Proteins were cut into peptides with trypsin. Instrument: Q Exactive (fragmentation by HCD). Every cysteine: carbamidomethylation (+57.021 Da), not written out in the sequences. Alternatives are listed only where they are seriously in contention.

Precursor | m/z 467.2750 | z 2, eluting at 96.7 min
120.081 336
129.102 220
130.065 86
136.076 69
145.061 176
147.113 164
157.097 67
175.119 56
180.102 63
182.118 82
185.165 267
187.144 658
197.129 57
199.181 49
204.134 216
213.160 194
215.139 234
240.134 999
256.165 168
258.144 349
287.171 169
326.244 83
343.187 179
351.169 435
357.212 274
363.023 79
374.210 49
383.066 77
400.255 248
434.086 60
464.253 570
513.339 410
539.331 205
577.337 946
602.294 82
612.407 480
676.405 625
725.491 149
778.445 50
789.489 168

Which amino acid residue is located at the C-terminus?
Lysine, written K.

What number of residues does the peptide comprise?
8 residues in total.

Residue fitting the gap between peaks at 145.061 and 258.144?
That is a gap of 113.083, so it matches leucine or isoleucine (L/I) (residue mass 113.084).

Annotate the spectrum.
mz,ion
147.11,y1 +K
204.13,y2 +G
351.17,y3 +M(+15.99)
464.25,y4 +L
577.34,y5 +L
676.41,y6 +V
789.49,y7 +L
145.06,b1 +(+43.01)-T
258.14,b2 +L
357.21,b3 +V
129.10,y1-18
287.17,y3-64
400.26,y4-64
513.34,y5-64
612.41,y6-64
725.49,y7-64
240.13,b2-18
185.17,int(LV-28)
213.16,int(LV)
326.24,int(LVL)
374.21,int(LLM(+15.99))

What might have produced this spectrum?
{"(+43.01)-TLVLLM(+15.99)GK": 0.90}

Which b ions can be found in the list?
b1, b2 and b3.

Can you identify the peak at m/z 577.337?
m/z 577.337 = y5; the last 5 residues (LLMGK), charge 1+.

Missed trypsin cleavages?
No site was missed.